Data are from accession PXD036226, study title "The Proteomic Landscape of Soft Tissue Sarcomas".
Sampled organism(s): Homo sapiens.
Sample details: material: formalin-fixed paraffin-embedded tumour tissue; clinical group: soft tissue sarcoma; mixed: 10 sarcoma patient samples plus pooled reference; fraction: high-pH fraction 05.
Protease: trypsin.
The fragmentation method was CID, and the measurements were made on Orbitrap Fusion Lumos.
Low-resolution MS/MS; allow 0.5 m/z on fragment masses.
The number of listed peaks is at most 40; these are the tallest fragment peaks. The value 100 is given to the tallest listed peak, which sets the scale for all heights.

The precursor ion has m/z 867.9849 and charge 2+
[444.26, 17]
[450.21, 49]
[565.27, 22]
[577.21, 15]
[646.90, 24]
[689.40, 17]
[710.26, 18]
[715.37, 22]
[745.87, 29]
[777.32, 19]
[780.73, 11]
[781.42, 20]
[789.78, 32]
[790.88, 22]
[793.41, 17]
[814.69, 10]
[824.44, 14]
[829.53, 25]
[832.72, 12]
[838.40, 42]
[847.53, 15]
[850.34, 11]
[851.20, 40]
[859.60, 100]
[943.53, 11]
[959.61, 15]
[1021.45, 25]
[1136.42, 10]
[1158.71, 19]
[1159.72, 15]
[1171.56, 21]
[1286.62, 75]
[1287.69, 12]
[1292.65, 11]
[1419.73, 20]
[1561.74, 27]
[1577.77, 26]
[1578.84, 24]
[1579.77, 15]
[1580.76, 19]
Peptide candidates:
1. [+229.1629]-EK[+229.1629]LEAEMEAAR [very strong, 99%]
Modifications: a TMT 6/10/11-plex tag on the N-terminus and a TMT 6/10/11-plex tag on K2
Molecular formula: C68[13C]8H129N17[15N]2O24S
Monoisotopic mass: 1733.9388 Da
Precursor mass error: +9.5 ppm
Share of listed intensity explained: 10%
Backbone bonds with an ion: 3 of 10
Protein match: Paraspeckle component 1 (PSPC1, Q8WXF1)
Location: 302-312
Species: Homo sapiens
Order not fixed by the main ion series: E1-L3, A5-E6, M7-R11
Fragment ions: 577.21 y5, 777.32 y7, 829.53 b3, 1158.71 b6, 1159.72 b6 isotope